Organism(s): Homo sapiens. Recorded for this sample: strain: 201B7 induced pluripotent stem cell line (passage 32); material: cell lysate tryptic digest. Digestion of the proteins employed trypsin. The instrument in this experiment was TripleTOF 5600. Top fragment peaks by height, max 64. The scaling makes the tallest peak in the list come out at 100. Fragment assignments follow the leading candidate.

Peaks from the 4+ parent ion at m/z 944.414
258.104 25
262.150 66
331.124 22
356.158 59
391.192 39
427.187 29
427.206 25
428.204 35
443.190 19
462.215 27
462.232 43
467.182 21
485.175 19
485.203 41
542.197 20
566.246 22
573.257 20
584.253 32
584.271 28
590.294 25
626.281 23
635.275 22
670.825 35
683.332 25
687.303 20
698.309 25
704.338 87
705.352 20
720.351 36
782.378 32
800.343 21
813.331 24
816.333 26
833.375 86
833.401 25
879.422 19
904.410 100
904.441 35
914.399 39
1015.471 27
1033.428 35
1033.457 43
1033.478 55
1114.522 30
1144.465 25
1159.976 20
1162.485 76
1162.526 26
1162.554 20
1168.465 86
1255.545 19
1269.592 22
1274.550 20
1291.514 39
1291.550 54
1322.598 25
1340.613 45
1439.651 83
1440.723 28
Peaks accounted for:
262.150 y2
331.124 int SEN
356.158 int PSGN
391.192 y3
443.190 int AENQ
462.232 y4
485.203 int PSGNE
573.257 y5-NH3
584.271 int PSGNEV
590.294 y5
626.281 b13-H2O^2+
683.332 b6
687.303 y6-NH3
704.338 y6
720.351 b15^2+
816.333 y7-NH3
833.375 y7
879.422 b8-NH3
904.410 y8
1033.457 y9
1144.465 y10-H2O
1159.976 y21-NH3^2+
1162.485 y10
1168.465 y21^2+
1269.592 b13
1291.550 y11
1322.598 b14-H2O
1340.613 b14
1439.651 b15
Interpretation: AKQEPEVNGGSGDAVPSGNEVSENMEEEAENQAESR (probable)
Mods: none
Monoisotopic mass: 3773.6195 Da
Intensity explained: 60%
Backbone bonds with an ion: 14 of 35
Observed mass: 3773.627 Da